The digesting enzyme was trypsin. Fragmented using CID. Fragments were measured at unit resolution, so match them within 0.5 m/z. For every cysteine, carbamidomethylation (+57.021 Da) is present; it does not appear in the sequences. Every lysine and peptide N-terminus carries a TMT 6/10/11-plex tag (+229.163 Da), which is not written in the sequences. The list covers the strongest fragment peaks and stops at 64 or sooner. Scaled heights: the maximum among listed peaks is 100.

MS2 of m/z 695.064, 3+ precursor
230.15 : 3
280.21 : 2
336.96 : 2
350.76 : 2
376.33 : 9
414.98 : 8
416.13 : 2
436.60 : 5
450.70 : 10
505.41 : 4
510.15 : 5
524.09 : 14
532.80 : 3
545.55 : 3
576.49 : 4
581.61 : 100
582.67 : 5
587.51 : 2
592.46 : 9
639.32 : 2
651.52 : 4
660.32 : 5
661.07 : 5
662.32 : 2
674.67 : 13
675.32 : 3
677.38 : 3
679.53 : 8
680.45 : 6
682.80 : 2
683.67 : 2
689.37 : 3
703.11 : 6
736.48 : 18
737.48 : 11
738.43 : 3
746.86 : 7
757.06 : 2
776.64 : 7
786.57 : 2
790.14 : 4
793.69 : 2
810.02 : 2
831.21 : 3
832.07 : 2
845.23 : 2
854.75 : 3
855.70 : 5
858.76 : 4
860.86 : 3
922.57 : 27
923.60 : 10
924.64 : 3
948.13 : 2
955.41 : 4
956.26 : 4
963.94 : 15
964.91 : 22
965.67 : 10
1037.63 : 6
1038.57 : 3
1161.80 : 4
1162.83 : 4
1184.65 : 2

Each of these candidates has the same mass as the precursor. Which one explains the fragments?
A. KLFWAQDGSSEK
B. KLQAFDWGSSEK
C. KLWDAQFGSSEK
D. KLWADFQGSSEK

(B)
In terms of matched b and y ions, the counts are 12 for A, 20 for B, 12 for C and 12 for D.

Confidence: 0.99
Labelled peaks:
b6++	581.61
y6+	922.57
y5+	736.48
b5++	524.09
b7++	674.67
y5+ M+1	737.48
b4++	450.70
y6+ M+1	923.60
y1+	376.33
y3+	592.46
y4+	679.53
b8++	703.11
y7+	1037.63
y2+	505.41
b10++	790.14
b6+	1161.80
b6+ M+1	1162.83
y7+ M+1	1038.57
b1+	587.51
y8+	1184.65